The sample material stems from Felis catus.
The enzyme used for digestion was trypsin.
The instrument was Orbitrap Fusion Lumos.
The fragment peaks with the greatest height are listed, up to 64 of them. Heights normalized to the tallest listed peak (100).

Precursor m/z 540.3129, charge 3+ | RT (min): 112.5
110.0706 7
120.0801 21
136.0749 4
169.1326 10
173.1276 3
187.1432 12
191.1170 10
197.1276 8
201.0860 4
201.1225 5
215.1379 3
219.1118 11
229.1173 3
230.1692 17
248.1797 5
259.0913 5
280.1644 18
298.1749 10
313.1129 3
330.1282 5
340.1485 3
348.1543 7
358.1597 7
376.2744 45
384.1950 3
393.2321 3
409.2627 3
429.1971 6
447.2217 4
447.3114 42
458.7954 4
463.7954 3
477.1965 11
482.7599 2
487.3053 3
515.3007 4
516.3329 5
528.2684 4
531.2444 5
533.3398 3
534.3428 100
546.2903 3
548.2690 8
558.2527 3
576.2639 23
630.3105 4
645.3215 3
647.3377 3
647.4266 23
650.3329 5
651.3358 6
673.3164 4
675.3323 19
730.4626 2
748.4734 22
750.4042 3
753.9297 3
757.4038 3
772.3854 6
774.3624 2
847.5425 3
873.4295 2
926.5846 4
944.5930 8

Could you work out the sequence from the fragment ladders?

Given a precursor m/z of 540.3129 and a charge of 3+, the neutral mass equals 1617.917 Da.

The y-ion series, read from the C-terminus, with a start of 19.018 (water plus a proton):
y1 376.2744: +357.2566 = K(+229.16)
y2 447.3114: +71.0370 = A
y3 534.3428: +87.0314 = S
y4 647.4266: +113.0838 = L/I
y5 748.4734: +101.0468 = T
y6 847.5425: +99.0691 = V
y7 944.5930: +97.0505 = P
Delta (MH+ - last y): 674.33 = residues left unassigned

With a proton (1.007) as the starting point, the b ladder from the N-terminus reads:
b2 219.1118: +218.1045 = a gap that fits A + F (order open)
b3 348.1543: +129.0425 = E
b4 477.1965: +129.0422 = E
b5 576.2639: +99.0674 = V
b6 675.3323: +99.0684 = V
b7 772.3854: +97.0531 = P

Putting the steps together: <gap 218.1045>EEVVPVTLSAK[TMT6plex]. This is not a full sequence. I and L are not distinguished.

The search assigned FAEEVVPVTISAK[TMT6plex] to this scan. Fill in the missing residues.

218.1045 = FA (calculated 218.106)
Whole peptide: calculated 1617.918 Da, measured 1617.917.

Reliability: 99%
Peaks accounted for: 120.0801 immonium F, 169.1326 int. VP-CO, 173.1276 int. VT-CO, 187.1432 int. TI-CO, 191.1170 a2, 197.1276 int. VP, 201.0860 int. AE, 201.1225 int. VT, 215.1379 int. TI, 219.1118 b2, 229.1173 int. EV, 230.1692 cleaved tag, 259.0913 int. EE, 280.1644 int. PVT-H2O, 298.1749 int. PVT, 330.1282 int. AEE, 340.1485 int. EEV-H2O, 348.1543 b3, 358.1597 int. EEV, 376.2744 y1, 429.1971 int. AEEV, 447.3114 y2, 463.7954 y7-H2O++, 477.1965 b4, 516.3329 y3-H2O, 534.3428 y3, 548.2690 a5, 558.2527 b5-H2O, 576.2639 b5, 647.3377 a6, 647.4266 y4, 675.3323 b6, 730.4626 y5-H2O, 748.4734 y5, 772.3854 b7, 847.5425 y6, 926.5846 y7-H2O, 944.5930 y7